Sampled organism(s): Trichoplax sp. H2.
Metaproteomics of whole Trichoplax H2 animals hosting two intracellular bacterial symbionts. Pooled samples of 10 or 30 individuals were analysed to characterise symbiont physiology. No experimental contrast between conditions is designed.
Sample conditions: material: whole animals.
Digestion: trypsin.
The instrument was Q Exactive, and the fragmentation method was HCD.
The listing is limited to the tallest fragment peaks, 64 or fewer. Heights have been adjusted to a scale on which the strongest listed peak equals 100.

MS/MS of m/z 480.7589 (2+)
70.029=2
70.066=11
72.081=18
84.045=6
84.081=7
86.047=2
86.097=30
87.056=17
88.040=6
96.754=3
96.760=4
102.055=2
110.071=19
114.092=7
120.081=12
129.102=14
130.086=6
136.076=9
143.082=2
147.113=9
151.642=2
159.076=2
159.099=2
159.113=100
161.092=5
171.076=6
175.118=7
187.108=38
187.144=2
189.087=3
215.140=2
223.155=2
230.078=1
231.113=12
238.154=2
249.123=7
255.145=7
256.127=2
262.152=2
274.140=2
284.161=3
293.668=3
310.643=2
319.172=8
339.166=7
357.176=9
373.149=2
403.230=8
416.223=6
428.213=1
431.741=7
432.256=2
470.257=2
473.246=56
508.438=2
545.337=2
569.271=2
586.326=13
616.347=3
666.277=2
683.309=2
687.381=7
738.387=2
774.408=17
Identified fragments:
y1: 175.118
y4: 416.223
y5: 473.246
y6: 586.326
y6++: 293.668
y7: 687.381
y8: 774.408
b2: 187.108
b3: 274.140
y2-NH3: 255.145
b3-H2O: 256.127
b4-H2O: 357.176
b5-H2O: 470.257
a2: 159.113
internal-ST-CO: 161.092
internal-ST-H2O: 171.076
internal-TI-CO: 187.144
internal-ST: 189.087
internal-TI: 215.140
imm P: 70.066
imm V: 72.081
imm L/I: 86.097
Interpretation: SVSTIGGSPR
Confidence in the match: confident, 99%
Other candidates: none in contention
Modifications: none | Cleavages seen: 6 of 9 | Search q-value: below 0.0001 | Source protein: Aminopeptidase (TRIADDRAFT_36517, B3S7T8) | Order not fixed by the main ion series: S1-V2, G7-P9